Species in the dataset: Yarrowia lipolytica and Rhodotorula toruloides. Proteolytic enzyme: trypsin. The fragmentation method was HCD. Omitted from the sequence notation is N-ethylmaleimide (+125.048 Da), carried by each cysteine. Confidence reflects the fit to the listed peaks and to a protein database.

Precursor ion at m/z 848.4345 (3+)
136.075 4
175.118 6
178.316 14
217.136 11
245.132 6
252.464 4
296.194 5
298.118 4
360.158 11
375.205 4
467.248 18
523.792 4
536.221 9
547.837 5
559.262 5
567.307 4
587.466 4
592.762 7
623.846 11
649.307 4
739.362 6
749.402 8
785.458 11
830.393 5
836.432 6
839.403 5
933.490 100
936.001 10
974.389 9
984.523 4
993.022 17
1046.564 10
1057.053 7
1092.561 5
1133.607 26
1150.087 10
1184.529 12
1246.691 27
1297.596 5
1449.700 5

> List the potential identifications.
MLDAQNGEDPLILSLPSPHSGPVR (prob. 99%)

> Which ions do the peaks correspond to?
175.118 is y1 | 217.136 is a2 | 245.132 is b2 | 360.158 is b3 | 375.205 is y7++ | 467.248 is y9++ | 523.792 is y10++ | 559.262 is b5 | 567.307 is y11++ | 623.846 is y12++ | 749.402 is y7 | 785.458 is y15++ | 836.432 is y8 | 933.490 is y9 | 936.001 is y18++ | 974.389 is b9 | 984.523 is y19-NH3++ | 993.022 is y19++ | 1046.564 is y10 | 1057.053 is y20++ | 1092.561 is y21++ | 1133.607 is y11 | 1150.087 is y22++ | 1184.529 is b11 | 1246.691 is y12 | 1297.596 is b12

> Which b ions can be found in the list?
b2, b3, b5, b9, b11 and b12.

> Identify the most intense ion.
m/z 933.490 = y9; the last 9 residues (PSPHSGPVR), charge 1+.

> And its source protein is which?
Protein transport protein SEC31 (AAT19DRAFT_12671, A0A2T0AGX2, Rhodotorula toruloides), residues 106 to 129; the same sequence is also encoded elsewhere (other genes: 1).